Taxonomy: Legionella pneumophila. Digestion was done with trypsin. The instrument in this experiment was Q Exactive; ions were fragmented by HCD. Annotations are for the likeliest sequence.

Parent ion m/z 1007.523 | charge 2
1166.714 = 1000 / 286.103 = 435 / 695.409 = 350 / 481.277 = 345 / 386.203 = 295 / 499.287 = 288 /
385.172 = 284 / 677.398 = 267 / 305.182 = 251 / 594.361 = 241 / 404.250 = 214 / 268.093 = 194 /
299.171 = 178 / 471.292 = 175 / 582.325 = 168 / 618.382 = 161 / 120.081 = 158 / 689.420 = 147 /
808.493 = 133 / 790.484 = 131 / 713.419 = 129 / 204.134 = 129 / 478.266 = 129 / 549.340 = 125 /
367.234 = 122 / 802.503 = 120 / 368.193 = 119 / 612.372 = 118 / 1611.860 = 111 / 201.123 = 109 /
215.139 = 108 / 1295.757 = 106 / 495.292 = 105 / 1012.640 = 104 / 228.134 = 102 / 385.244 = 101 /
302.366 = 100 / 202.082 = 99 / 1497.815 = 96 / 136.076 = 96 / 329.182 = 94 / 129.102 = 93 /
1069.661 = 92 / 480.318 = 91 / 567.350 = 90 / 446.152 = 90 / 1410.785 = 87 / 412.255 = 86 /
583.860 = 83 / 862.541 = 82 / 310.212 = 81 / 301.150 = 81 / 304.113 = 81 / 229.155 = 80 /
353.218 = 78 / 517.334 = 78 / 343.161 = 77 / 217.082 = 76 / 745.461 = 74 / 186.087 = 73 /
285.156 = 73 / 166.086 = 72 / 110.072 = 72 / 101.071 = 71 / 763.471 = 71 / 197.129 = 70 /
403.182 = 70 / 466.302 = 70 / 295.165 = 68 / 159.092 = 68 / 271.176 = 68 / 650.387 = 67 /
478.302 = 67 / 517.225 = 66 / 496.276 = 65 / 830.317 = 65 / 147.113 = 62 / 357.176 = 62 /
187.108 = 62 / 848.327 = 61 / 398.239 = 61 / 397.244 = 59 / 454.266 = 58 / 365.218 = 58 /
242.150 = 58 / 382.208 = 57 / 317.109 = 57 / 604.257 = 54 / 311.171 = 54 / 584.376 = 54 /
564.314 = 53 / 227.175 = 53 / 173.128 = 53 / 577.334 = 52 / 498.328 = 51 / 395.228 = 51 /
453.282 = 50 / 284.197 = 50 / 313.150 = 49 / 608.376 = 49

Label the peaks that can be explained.
129.102 -> y1-H2O; 147.113 -> y1; 187.108 -> y2-NH3; 204.134 -> y2; 217.082 -> b2; 286.103 -> b3-H2O; 301.150 -> internal-SVN; 304.113 -> b3; 305.182 -> y3; 317.109 -> internal-NSD; 365.218 -> internal-PGPI; 385.172 -> b4-H2O; 385.244 -> internal-ATIV; 403.182 -> b4; 404.250 -> y4; 446.152 -> internal-NSDE; 478.302 -> internal-PGPIL; 517.225 -> b5; 517.334 -> y5; 549.340 -> internal-PGPILA; 583.860 -> y12++; 604.257 -> b6; 618.382 -> y6; 689.420 -> y7; 802.503 -> y8; 830.317 -> b8-H2O; 848.327 -> b8; 1012.640 -> y10; 1069.661 -> y11; 1166.714 -> y12; 1295.757 -> y13; 1410.785 -> y14; 1497.815 -> y15; 1611.860 -> y16

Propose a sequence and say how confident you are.
DTSVNSDEPGPILATIVTGK [99%]

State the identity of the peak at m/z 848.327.
m/z: 848.327 | Ion: b8 | Description: the first 8 residues (DTSVNSDE), charge 1+

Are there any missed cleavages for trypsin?
Zero missed sites.

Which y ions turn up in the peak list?
y1, y2, y3, y4, y5, y6, y7, y8, y10, y11, y12, y13, y14, y15 and y16.

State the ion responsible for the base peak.
It is y12 at m/z 1166.714: the last 12 residues (PGPILATIVTGK), charge 1+.